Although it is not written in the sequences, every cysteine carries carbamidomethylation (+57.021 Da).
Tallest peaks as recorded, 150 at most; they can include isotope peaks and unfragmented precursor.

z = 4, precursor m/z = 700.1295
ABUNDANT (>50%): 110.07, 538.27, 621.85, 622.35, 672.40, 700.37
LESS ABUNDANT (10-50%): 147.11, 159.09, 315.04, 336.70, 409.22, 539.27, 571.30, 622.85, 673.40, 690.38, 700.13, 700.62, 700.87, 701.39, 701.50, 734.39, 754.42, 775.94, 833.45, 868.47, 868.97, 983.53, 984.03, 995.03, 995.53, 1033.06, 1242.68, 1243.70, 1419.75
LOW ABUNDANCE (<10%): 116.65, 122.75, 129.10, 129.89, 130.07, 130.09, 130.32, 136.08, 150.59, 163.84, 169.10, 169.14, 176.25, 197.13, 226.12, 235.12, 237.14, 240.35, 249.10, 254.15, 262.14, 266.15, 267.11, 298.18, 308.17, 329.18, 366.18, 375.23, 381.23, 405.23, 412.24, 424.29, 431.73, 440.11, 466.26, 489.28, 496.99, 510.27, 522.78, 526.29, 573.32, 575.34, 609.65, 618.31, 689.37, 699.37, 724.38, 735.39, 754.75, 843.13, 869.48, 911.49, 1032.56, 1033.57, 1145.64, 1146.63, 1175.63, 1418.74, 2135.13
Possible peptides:
  ATVHEPVVTQWAVHPPAPAHPSLLDK: near certain
PTMs: none
Molecular formula: C129H197N35O35
Explained intensity: 71%
Backbone bonds with an ion: 15 of 25
Protein's organism: Homo sapiens
Observed mass: 2796.489 Da
Order not shown by the fragments: A1-H4, P6-V7, T9-Q10, W11-V13, P16-A17, P18-A19, S22-L23
Fragment matches: 147.11 y(1), 262.14 y(2), 375.23 y(3), 575.34 y(5), 672.40 y(6), 336.70 y(6)^2, 405.23 y(7)^2, 489.28 y(9)^2, 1145.64 y(11), 573.32 y(11)^2, 1242.68 y(12), 621.85 y(12)^2, 690.38 y(13)^2, 868.47 y(16)^2, 1032.56 y(19)^2, 409.22 b(4), 538.27 b(5), 734.39 b(7), 833.45 b(8), 1418.74 b(13), 995.03 b(19)^2, 129.10 y(1)-H2O, 130.09 y(1)-NH3, 254.15 b(3)-H2O, 522.78 b(10)-H2O^2, 381.23 a(4), 510.27 a(5), 700.13 prec^4, 169.10 PA internal, 169.14 PV-CO internal, 197.13 PV internal, 235.12 HP internal, 237.14 VH internal, 249.10 HE-H2O internal, 266.15 PPA internal, 267.11 HE internal, 308.17 AVH internal, 329.18 VTQ internal, 366.18 VHE internal, 526.29 PSLLD internal, 571.30 PPAPAH internal, 110.07 imm(H), 159.09 imm(W), 539.27 b(5) 13C, 622.35 y(12)^2 13C, 622.85 y(12)^2 13C2, 673.40 y(6) 13C, 735.39 b(7) 13C, 868.97 y(16)^2 13C, 869.48 y(16)^2 13C2, 995.53 b(19)^2 13C, 1033.06 y(19)^2 13C, 1146.63 y(11) 13C, 1243.70 y(12) 13C, 1419.75 b(13) 13C

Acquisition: Sample from Homo sapiens. Fragmentation: HCD.